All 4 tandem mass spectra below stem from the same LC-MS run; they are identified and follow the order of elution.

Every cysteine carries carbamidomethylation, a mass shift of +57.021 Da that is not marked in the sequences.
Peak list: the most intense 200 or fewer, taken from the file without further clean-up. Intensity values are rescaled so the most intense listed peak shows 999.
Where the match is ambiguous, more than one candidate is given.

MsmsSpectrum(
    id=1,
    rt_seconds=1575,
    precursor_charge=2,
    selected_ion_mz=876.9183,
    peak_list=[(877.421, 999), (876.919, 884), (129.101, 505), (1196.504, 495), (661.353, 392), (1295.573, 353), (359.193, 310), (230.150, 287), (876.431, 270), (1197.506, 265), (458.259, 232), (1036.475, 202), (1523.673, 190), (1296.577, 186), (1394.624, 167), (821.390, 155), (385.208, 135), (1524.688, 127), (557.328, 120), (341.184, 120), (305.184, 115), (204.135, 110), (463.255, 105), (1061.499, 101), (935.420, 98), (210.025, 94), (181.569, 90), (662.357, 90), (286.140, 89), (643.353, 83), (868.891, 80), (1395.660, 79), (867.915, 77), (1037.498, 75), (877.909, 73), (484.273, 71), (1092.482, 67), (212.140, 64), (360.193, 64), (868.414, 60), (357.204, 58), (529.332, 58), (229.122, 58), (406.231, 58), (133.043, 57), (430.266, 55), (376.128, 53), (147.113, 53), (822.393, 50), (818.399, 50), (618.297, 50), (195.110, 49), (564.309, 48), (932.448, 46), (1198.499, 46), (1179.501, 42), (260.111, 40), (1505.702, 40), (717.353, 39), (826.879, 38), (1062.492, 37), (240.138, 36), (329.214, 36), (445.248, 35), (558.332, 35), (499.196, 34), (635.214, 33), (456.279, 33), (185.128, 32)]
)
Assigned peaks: 147.11 y1, 204.14 y2, 305.18 y3, 406.23 y4, 463.26 y5, 564.31 y6, 661.35 y7, 821.39 y8, 935.42 y9, 1036.48 y10, 1196.50 y11, 1295.57 y12, 1394.62 y13, 1523.67 y14, 230.15 b2, 359.19 b3, 458.26 b4, 557.33 b5, 717.35 b6, 818.40 b7, 932.45 b8, 1092.48 b9, 129.10 y1-H2O, 445.25 y5-H2O, 643.35 y7-H2O, 1505.70 y14-H2O, 212.14 b2-H2O, 341.18 b3-H2O, 430.27 a4, 529.33 a5, 867.92 p-H2O²⁺, 876.92 p²⁺, 376.13 internal CTN, 456.28 internal KEVV, 133.04 immonium C(cam), 558.33 b5 isotope, 662.36 y7 isotope, 822.39 y8 isotope, 868.41 p-H2O²⁺ isotope, 877.42 p²⁺ isotope, 1197.51 y11 isotope, 1198.50 y11 2nd isotope, 1296.58 y12 isotope, 1524.69 y14 isotope
Suggested sequence: TKEVVCTNCPTGTTGK
Conf.: almost certain
Other possibilities: none

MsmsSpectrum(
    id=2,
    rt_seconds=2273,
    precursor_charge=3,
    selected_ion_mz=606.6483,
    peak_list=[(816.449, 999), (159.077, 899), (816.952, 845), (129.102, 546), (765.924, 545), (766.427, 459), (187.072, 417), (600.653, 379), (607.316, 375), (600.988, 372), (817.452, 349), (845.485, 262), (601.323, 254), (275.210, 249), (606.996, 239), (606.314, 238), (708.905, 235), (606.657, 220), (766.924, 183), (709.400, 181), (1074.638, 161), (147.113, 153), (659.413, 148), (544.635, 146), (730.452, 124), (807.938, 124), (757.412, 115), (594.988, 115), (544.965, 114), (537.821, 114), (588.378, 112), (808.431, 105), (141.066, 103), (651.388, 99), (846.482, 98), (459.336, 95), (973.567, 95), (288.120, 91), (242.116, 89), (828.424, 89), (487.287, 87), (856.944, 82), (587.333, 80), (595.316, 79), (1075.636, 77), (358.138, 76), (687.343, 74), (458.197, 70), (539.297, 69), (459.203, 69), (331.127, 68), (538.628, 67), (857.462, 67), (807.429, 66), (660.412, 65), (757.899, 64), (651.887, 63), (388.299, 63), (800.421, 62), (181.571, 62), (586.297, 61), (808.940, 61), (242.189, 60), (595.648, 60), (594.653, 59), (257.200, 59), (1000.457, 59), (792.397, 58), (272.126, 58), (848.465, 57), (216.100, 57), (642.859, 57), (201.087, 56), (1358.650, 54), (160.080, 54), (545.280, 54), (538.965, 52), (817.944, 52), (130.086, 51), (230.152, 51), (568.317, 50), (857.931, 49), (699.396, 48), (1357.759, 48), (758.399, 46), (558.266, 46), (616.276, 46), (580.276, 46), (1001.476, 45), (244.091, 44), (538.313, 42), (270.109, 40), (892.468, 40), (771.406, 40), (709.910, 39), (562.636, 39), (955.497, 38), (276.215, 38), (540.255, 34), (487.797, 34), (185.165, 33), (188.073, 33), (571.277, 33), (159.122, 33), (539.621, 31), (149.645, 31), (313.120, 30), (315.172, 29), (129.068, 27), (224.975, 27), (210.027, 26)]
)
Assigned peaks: 147.11 y1, 275.21 y2, 388.30 y3, 459.34 y4, 588.38 y5, 659.41 y6, 730.45 y7, 845.49 y8, 973.57 y9, 487.29 y9²⁺, 1074.64 y10, 537.82 y10²⁺, 651.39 y12²⁺, 708.91 y13²⁺, 765.92 y14²⁺, 816.45 y15²⁺, 187.07 b2, 288.12 b3, 580.28 b11²⁺, 129.10 y1-H2O, 130.09 y1-NH3, 257.20 y2-H2O, 642.86 y12-NH3²⁺, 757.41 y14-NH3²⁺, 807.43 y15-H2O²⁺, 807.94 y15-NH3²⁺, 270.11 b3-H2O, 159.08 a2, 600.65 p-H2O³⁺, 606.66 p³⁺, 201.09 internal AE, 216.10 internal TN, 230.15 internal TK, 242.19 internal IK, 272.13 internal AAE, 313.12 internal TND-H2O, 315.17 internal KDA, 331.13 internal TND, 358.14 internal NDQ, 160.08 a2 isotope, 276.22 y2 isotope, 600.99 p-H2O³⁺ isotope, 601.32 p-H2O³⁺ 2nd isotope, 607.00 p³⁺ isotope, 651.89 y12²⁺ isotope, 660.41 y6 isotope, 766.43 y14²⁺ isotope, 766.92 y14²⁺ 2nd isotope, 816.95 y15²⁺ isotope, 817.45 y15²⁺ 2nd isotope, 846.48 y8 isotope, 1075.64 y10 isotope
Suggested sequence: DATNDQVTKDAAEAIKK
Conf.: almost certain
Other possibilities: none

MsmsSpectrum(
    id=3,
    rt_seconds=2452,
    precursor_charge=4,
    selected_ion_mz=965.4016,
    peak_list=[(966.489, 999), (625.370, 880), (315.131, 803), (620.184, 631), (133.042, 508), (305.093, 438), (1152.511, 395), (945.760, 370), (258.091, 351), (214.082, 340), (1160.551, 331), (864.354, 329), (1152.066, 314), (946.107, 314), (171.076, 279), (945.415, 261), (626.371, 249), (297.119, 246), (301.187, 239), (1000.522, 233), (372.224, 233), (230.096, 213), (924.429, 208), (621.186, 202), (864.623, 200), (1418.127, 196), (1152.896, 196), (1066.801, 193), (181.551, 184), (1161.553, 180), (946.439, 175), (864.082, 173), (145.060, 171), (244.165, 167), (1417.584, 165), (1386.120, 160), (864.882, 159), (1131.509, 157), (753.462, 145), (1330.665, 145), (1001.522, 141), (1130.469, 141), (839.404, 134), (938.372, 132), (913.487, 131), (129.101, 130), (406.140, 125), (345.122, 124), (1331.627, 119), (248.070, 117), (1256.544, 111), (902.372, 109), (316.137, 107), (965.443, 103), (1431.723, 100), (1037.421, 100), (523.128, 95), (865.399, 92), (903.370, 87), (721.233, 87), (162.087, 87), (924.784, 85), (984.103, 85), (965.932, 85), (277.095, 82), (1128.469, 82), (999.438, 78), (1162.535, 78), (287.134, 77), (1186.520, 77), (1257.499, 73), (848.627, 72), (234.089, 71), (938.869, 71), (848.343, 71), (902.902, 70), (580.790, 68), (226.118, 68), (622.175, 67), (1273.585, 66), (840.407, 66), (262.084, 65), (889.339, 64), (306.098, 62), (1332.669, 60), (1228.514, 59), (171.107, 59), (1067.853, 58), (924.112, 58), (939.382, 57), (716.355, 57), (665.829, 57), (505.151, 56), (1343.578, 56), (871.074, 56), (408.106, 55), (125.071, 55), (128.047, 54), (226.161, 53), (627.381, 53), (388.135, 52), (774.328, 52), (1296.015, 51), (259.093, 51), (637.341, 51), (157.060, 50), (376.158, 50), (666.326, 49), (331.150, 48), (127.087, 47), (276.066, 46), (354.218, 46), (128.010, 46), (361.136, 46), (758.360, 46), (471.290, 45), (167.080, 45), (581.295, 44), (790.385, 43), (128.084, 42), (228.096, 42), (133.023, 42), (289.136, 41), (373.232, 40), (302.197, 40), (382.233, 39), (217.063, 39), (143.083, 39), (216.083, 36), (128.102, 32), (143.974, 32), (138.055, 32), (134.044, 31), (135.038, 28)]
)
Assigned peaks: 244.17 y2, 301.19 y3, 372.22 y4, 471.29 y5, 625.37 y7, 753.46 y8, 913.49 y9, 1000.52 y10, 1160.55 y11, 580.79 y11²⁺, 1330.67 y13, 665.83 y13²⁺, 1431.72 y14, 716.36 y14²⁺, 945.42 y26³⁺, 145.06 b2, 305.09 b3, 406.14 b4, 129.10 y1-H2O, 388.14 b4-H2O, 277.10 a3, 226.12 internal AGP, 345.12 internal PCS, 505.15 internal PCSC, 523.13 internal CSCD, 620.18 internal PCSCD, 133.04 immonium C(cam), 134.04 immonium C(cam) isotope, 306.10 b3 isotope, 581.30 y11²⁺ isotope, 621.19 internal PCSCD isotope, 626.37 y7 isotope, 666.33 y13²⁺ isotope, 1001.52 y10 isotope, 1161.55 y11 isotope
Suggested sequence: SGCTPCSCDPQGAVRDDCEQM(ox)TGLCSCKPGVAGPK
Conf.: highly likely
Other possibilities: none

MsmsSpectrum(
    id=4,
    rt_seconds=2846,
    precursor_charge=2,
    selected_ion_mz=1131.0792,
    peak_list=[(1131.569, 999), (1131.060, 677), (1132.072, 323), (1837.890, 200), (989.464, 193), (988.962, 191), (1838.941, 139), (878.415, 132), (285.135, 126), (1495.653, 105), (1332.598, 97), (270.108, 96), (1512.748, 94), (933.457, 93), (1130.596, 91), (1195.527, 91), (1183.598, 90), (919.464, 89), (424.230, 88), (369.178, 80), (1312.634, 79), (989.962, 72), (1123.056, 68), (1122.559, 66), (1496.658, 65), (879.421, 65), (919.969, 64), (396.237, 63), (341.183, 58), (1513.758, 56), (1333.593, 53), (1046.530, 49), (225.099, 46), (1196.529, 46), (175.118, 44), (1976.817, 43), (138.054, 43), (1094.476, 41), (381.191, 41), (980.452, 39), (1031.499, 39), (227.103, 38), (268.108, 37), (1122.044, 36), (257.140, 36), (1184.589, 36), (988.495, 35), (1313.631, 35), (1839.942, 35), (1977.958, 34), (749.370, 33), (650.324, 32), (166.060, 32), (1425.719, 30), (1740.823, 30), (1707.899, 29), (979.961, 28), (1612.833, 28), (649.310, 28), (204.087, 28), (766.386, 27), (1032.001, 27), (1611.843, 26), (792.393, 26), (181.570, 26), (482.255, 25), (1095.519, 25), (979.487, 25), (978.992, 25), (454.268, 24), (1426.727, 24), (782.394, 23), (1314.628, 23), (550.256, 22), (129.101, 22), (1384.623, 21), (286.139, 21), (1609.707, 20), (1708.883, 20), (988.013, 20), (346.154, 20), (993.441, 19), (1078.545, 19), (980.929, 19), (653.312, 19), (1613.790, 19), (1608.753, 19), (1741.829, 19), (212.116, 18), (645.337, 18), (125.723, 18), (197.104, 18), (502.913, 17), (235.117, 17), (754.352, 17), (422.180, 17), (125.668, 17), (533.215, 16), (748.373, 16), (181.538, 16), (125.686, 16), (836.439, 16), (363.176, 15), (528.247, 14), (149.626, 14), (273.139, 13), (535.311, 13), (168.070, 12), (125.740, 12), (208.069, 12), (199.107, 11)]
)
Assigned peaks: 175.12 y1, 422.18 y3, 649.31 y5, 748.37 y6, 933.46 y8, 1046.53 y9, 1183.60 y10, 1312.63 y11, 1425.72 y12, 1512.75 y13, 1611.84 y14, 1837.89 y16, 919.46 y16²⁺, 1031.50 y18²⁺, 424.23 b4, 650.32 b6, 836.44 b8, 1078.55 b10, 1612.83 b15, 533.22 y4-NH3, 978.99 y17-H2O²⁺, 396.24 a4, 1122.56 p-NH3²⁺, 919.97 y16²⁺ isotope, 979.49 y17-H2O²⁺ isotope, 1032.00 y18²⁺ isotope, 1123.06 p-NH3²⁺ isotope, 1313.63 y11 isotope, 1314.63 y11 2nd isotope, 1426.73 y12 isotope, 1513.76 y13 isotope
Suggested sequence: AKSHPEVSIEHLGQVVQCSR
Conf.: almost certain
Other possibilities: none
Likely co-fragmented peptide: FHPGDVIYHTTDGTGGCISAR (2+, m/z 1131.03): 285.14 b2, 766.39 b7, 878.42 y9, 993.44 y10, 1195.53 y12, 1332.60 y13, 1495.65 y14

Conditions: The sample derives from Homo sapiens. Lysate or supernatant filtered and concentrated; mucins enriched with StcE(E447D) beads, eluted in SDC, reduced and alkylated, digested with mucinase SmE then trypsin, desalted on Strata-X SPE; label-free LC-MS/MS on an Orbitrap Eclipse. Protease: trypsin. Note that the data were acquired on Orbitrap Eclipse with HCD fragmentation.